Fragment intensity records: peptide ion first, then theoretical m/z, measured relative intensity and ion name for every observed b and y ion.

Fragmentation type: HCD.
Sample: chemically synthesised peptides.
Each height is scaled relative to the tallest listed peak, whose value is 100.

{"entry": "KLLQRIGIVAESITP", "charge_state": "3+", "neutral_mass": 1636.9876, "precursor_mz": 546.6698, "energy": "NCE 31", "mz_values": [116.071, 217.118, 242.186, 355.270, 461.813, 483.329, 511.348, 546.277, 546.866, 611.388, 639.430, 654.904, 711.446, 752.514, 761.969, 809.536, 922.620, 1021.688, 1092.725, 1221.768, 1308.800], "intensity_values": [100, 30, 2, 2, 5, 1, 12, 1, 11, 27, 3, 64, 12, 3, 9, 2, 6, 4, 2, 4, 6], "annotation": ["y1", "y2", "b2", "b3", "b8²⁺", "b4", "b9²⁺", "y5", "b10²⁺", "b11²⁺", "b5", "b12²⁺", "b13²⁺", "b6", "b14²⁺", "b7", "b8", "b9", "b10", "b11", "b12"]}

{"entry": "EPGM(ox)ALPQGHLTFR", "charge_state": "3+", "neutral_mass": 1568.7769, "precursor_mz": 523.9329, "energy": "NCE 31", "mz_values": [175.119, 337.193, 365.703, 423.235, 429.733, 478.259, 534.801, 536.319, 570.320, 643.837, 672.348, 673.378, 730.399, 858.458, 955.511], "intensity_values": [2, 4, 3, 6, 4, 100, 18, 9, 14, 1, 7, 4, 15, 6, 20], "annotation": ["y1", "y5²⁺", "y6²⁺", "y3", "y7²⁺", "y8²⁺", "y9²⁺", "y4", "y10²⁺", "y11²⁺", "y12²⁺", "y5", "y6", "y7", "y8"]}

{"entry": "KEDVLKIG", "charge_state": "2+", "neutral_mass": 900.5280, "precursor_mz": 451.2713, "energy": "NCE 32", "mz_values": [189.123, 258.145, 317.218, 357.213, 373.172, 413.755, 430.302, 472.240, 529.371, 585.324, 644.398, 713.419, 773.440], "intensity_values": [76, 18, 48, 3, 24, 27, 12, 36, 6, 100, 24, 79, 21], "annotation": ["y2", "b2", "y3", "b6²⁺", "b3", "b7²⁺", "y4", "b4", "y5", "b5", "y6", "b6", "y7"]}

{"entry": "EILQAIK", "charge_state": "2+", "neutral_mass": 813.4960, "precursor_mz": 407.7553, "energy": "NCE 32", "mz_values": [147.113, 243.134, 260.197, 286.692, 331.234, 459.293, 572.377, 685.461], "intensity_values": [84, 8, 38, 8, 75, 57, 100, 4], "annotation": ["y1", "b2", "y2", "y5²⁺", "y3", "y4", "y5", "y6"]}

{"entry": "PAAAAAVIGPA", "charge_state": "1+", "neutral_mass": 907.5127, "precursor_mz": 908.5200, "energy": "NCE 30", "mz_values": [187.108, 240.134, 244.129, 311.171, 382.208, 453.246, 552.314, 665.398, 722.420], "intensity_values": [5, 21, 6, 23, 32, 100, 70, 7, 8], "annotation": ["y2", "b3", "y3", "b4", "b5", "b6", "b7", "b8", "b9"]}

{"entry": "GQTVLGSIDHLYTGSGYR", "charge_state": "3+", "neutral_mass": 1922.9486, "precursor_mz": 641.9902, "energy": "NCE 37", "mz_values": [175.119, 186.087, 287.135, 338.182, 386.203, 395.204, 482.236, 527.259, 539.257, 584.773, 640.305, 641.315, 684.831, 713.341, 769.884, 803.368, 819.418, 869.942, 916.452, 1053.511, 1168.538, 1281.622, 1368.654, 1425.676, 1538.760], "intensity_values": [11, 41, 17, 2, 2, 4, 14, 22, 20, 9, 36, 18, 9, 31, 40, 100, 8, 5, 65, 37, 26, 5, 4, 12, 5], "annotation": ["y1", "b2", "b3", "y2", "b4", "y3", "y4", "y9²⁺", "y5", "y10²⁺", "y6", "y11²⁺", "y12²⁺", "y13²⁺", "y14²⁺", "y7", "y15²⁺", "y16²⁺", "y8", "y9", "y10", "y11", "y12", "y13", "y14"]}

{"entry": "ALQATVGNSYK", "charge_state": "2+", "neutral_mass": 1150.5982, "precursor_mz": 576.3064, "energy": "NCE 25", "mz_values": [147.113, 185.128, 310.176, 313.187, 334.174, 384.224, 384.698, 397.208, 484.246, 485.272, 511.251, 540.788, 568.273, 584.340, 667.341, 768.389, 839.426, 967.484], "intensity_values": [8, 75, 8, 85, 2, 31, 6, 9, 80, 12, 11, 14, 86, 3, 40, 68, 100, 43], "annotation": ["y1", "b2", "y2", "b3", "y6²⁺", "b4", "y7²⁺", "y3", "y9²⁺", "b5", "y4", "y10²⁺", "y5", "b6", "y6", "y7", "y8", "y9"]}

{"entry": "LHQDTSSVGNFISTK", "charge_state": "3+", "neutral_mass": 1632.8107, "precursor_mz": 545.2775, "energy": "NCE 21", "mz_values": [147.113, 248.160, 251.150, 298.145, 335.193, 355.198, 383.708, 385.177, 433.243, 434.712, 448.277, 463.222, 476.759, 520.244, 593.778, 650.320, 682.315, 709.388, 766.409, 769.348, 865.478, 868.416, 925.437, 952.510], "intensity_values": [1, 1, 3, 3, 16, 3, 7, 6, 16, 7, 14, 7, 6, 6, 13, 3, 9, 17, 100, 30, 10, 6, 3, 7], "annotation": ["y1", "y2", "b2", "b5²⁺", "y3", "y6²⁺", "y7²⁺", "b7²⁺", "y8²⁺", "b8²⁺", "y4", "b9²⁺", "y9²⁺", "b10²⁺", "b11²⁺", "b12²⁺", "b6", "y6", "y7", "b7", "y8", "b8", "b9", "y9"]}

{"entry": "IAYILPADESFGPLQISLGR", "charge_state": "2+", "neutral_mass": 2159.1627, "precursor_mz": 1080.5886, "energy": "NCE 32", "mz_values": [175.119, 185.128, 232.140, 345.224, 348.192, 432.257, 461.276, 545.341, 574.360, 793.912, 850.454, 883.536, 940.557, 1087.626, 1174.658, 1303.700, 1418.727, 1489.765, 1586.817, 1699.901, 1812.985], "intensity_values": [2, 10, 6, 3, 75, 10, 37, 7, 3, 10, 3, 2, 4, 2, 3, 3, 9, 6, 100, 14, 2], "annotation": ["y1", "b2", "y2", "y3", "b3", "y4", "b4", "y5", "b5", "y15²⁺", "y16²⁺", "y8", "y9", "y10", "y11", "y12", "y13", "y14", "y15", "y16", "y17"]}

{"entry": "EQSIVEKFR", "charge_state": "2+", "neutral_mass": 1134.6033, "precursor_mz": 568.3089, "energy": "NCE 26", "mz_values": [175.119, 258.108, 322.187, 339.700, 345.140, 396.242, 439.758, 450.282, 503.788, 579.325, 678.393, 791.477, 878.509], "intensity_values": [9, 24, 12, 6, 9, 9, 21, 18, 9, 48, 64, 18, 100], "annotation": ["y1", "b2", "y2", "y5²⁺", "b3", "y6²⁺", "y7²⁺", "y3", "y8²⁺", "y4", "y5", "y6", "y7"]}